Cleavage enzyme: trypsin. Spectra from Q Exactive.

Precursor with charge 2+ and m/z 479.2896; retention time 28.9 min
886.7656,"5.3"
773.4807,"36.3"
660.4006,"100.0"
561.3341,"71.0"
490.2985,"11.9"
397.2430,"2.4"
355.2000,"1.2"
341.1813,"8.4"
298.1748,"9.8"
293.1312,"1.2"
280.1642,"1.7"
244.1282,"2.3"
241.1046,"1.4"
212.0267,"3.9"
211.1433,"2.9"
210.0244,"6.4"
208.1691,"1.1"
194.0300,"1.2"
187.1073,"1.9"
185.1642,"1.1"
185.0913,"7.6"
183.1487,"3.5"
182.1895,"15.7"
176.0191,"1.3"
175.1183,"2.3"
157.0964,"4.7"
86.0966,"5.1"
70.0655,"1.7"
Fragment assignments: 175.1183: y1 | 490.2985: y4 | 561.3341: y5 | 660.4006: y6 | 773.4807: y7 | 185.0913: b2 | 298.1748: b3 | 397.2430: b4 | 280.1642: b3-H2O | 157.0964: a2 | 183.1487: PI-CO internal | 211.1433: PI internal | 70.0655: immonium P | 86.0966: immonium L/I
Candidate: SPIVATTIR (confidence 0.99)
Theoretical neutral mass: 956.5655 Da; Precursor error: -0.9 ppm; Residues the ladder does not order: S1-P2, T6-I8